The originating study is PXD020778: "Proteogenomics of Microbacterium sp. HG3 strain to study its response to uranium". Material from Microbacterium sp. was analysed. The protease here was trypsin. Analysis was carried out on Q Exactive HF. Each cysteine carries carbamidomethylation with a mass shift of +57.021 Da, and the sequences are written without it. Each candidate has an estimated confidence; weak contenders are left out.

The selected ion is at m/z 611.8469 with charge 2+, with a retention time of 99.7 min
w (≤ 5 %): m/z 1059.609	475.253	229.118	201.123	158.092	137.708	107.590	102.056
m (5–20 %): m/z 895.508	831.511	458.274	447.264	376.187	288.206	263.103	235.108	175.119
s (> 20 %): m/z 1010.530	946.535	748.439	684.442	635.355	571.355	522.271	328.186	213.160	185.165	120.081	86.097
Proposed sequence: VLDFILSM[Oxidation]LR 99%
Modified residues: oxidation on M8
Chemical formula: C56H95N13O15S
Theoretical neutral mass: 1221.6791 Da
Bond coverage: 7 of 9
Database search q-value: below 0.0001
Interpreted peaks:
- 86.097: L/I immonium
- 120.081: F immonium
- 158.092: y1-NH3
- 175.119: y1
- 185.165: a2
- 201.123: int. LS
- 213.160: b2
- 229.118: int. LD
- 235.108: int. DF-CO
- 263.103: int. DF
- 288.206: y2
- 328.186: b3
- 376.187: int. LDF
- 447.264: a4
- 458.274: y4-CH4SO
- 475.253: b4
- 522.271: y4
- 571.355: y5-CH4SO
- 635.355: y5
- 684.442: y6-CH4SO
- 748.439: y6
- 831.511: y7-CH4SO
- 895.508: y7
- 946.535: y8-CH4SO
- 1010.530: y8